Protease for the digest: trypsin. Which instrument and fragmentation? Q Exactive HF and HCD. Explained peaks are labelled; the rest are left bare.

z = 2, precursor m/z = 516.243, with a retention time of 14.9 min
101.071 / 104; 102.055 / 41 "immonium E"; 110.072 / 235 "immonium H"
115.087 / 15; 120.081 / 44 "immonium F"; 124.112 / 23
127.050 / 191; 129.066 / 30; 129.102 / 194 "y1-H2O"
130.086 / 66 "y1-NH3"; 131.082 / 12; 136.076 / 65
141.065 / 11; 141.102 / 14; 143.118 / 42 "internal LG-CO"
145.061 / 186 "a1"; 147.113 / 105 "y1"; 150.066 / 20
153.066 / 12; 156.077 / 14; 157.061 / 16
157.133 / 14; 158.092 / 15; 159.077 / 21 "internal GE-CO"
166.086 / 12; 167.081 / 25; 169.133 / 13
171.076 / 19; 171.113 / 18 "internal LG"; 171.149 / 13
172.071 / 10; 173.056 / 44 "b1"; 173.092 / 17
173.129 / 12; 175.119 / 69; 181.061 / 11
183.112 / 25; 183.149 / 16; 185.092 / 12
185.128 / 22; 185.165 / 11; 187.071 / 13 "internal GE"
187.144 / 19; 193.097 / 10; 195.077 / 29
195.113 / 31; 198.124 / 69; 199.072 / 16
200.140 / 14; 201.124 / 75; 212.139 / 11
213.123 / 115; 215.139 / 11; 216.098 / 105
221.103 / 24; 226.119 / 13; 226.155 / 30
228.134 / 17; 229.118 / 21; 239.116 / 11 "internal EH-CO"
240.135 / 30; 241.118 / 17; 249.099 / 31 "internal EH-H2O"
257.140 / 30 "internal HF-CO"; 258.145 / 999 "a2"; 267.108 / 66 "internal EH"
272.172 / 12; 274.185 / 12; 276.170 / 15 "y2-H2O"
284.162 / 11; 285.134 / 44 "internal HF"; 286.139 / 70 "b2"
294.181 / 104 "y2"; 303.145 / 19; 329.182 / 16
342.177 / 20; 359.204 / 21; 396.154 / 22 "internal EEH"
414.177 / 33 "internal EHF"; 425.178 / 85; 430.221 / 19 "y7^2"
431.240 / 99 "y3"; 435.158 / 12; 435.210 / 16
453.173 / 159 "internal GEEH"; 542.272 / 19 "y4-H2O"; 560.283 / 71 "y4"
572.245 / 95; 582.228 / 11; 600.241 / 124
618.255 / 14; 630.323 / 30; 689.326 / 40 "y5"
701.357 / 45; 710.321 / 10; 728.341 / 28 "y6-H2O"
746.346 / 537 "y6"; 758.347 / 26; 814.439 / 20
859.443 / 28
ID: [+57.0215]-DLGEEHFK - 75% / D[+57.0215]LGEEHFK - 15%
The peaks do not settle the modification site.
From protein: Albumin (ALB, P02769)
Position in protein: 37-44
Species: Bos taurus